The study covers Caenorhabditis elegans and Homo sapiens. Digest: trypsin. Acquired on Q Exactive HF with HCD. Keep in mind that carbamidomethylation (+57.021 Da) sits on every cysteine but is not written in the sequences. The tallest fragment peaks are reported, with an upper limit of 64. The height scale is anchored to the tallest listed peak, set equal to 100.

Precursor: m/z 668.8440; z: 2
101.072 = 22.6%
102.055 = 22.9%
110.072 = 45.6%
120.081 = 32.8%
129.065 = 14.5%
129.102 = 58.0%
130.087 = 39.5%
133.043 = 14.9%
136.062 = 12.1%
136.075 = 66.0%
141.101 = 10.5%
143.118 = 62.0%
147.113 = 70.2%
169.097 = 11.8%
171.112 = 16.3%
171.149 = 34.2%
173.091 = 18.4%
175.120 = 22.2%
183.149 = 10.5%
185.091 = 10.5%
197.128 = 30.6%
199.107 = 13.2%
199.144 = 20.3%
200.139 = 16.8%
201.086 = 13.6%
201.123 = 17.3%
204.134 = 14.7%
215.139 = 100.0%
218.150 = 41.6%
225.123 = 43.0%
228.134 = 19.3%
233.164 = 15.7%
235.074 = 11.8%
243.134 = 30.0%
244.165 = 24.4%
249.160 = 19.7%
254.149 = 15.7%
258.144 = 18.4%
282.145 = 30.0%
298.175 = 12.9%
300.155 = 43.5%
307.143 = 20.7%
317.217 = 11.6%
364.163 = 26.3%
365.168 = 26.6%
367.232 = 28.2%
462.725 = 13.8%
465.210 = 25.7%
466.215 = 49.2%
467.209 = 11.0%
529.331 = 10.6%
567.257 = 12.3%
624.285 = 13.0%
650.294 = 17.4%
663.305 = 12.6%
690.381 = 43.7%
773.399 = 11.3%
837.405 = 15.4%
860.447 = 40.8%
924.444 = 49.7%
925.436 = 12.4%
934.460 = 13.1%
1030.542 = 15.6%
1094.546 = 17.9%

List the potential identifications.
EIGISM[+15.9949]GSGTAVAK (0.99)

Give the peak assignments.
102.055 = a1 | 129.102 = y1-H2O | 130.087 = y1-NH3 | 147.113 = y1 | 200.139 = y2-H2O | 201.123 = y2-NH3 | 215.139 = a2 | 218.150 = y2 | 225.123 = b2-H2O | 243.134 = b2 | 258.144 = int. GIS | 282.145 = b3-H2O | 300.155 = b3 | 317.217 = y3 | 462.725 = y10^2 | 690.381 = y8 | 837.405 = y9 | 860.447 = y10-CH4SO | 924.444 = y10 | 1094.546 = y12